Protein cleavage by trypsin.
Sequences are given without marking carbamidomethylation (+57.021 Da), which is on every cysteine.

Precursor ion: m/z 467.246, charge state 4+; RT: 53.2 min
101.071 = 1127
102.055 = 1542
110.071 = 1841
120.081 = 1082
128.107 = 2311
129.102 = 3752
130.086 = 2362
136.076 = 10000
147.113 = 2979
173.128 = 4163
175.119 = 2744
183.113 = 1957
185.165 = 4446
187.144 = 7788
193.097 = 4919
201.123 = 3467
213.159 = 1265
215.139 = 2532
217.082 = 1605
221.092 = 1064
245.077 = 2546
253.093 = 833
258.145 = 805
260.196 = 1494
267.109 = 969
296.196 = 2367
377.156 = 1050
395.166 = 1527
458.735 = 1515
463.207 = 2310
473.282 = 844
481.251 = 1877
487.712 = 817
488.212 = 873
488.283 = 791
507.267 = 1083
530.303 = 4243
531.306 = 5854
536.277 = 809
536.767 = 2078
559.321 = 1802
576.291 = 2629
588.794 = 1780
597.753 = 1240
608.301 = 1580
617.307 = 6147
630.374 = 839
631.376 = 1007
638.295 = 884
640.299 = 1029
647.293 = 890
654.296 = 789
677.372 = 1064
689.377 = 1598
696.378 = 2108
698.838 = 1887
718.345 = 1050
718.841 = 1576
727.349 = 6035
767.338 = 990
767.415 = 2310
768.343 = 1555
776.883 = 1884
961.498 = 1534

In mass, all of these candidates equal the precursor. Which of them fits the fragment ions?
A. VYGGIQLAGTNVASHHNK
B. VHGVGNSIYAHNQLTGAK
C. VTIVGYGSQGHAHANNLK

C, namely VTIVGYGSQGHAHANNLK. b and y ion matches: 1 for A, 1 for B and 14 for C.

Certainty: firm, 99%
Peak annotations: 147.113 = y1; 260.196 = y2; 488.283 = y4; 559.321 = y5; 696.378 = y6; 767.415 = y7; 961.498 = y9; 481.251 = y9++; 588.794 = y11++; 617.307 = y12++; 698.838 = y13++; 727.349 = y14++; 776.883 = y15++; 201.123 = b2; 129.102 = y1-H2O; 130.086 = y1-NH3; 536.767 = y10-NH3++; 608.301 = y12-H2O++; 718.345 = y14-H2O++; 718.841 = y14-NH3++; 183.113 = b2-H2O; 296.196 = b3-H2O; 173.128 = a2; 185.165 = internal IV-CO; 187.144 = internal TI-CO; 193.097 = internal GY-CO; 213.159 = internal IV; 215.139 = internal TI; 221.092 = internal GY; 101.071 = Q immonium; 110.071 = H immonium; 136.076 = Y immonium